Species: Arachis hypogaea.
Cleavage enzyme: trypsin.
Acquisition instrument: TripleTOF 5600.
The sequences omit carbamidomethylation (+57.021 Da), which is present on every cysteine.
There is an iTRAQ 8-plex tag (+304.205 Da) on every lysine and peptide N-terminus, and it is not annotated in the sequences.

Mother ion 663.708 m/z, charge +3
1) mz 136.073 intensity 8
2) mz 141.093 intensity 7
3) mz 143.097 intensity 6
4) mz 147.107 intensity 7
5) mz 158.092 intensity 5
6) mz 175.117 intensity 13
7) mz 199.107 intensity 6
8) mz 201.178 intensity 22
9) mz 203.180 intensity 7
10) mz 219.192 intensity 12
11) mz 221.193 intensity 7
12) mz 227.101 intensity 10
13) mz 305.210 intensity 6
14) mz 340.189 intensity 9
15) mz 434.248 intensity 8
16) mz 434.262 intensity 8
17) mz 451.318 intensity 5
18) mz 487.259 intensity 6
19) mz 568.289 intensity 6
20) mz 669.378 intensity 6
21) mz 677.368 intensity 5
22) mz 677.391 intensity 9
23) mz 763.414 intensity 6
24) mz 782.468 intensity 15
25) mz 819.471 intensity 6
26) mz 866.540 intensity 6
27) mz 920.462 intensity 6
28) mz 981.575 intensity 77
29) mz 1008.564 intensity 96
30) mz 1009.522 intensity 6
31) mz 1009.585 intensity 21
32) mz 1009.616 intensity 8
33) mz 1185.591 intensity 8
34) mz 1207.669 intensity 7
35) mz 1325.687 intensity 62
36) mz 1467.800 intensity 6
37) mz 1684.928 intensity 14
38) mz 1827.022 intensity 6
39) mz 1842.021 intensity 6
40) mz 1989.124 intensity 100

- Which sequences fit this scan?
  EKDPELFYLAR
Confidence: 99%

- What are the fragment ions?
  precursor: 1989.12
y8: 1008.56
b3: 981.58
y6: 782.47
y1: 175.12
int PEL: 340.19
b1: 434.26
Y immonium: 136.07
b5: 1207.67
y5: 669.38
int PELF: 487.26
b2: 866.54
y1-NH3: 158.09

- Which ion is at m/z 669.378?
  Assignment for m/z 669.378: y5, i.e. the last 5 residues (FYLAR), charge 1+.

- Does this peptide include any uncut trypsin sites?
  1: after K2.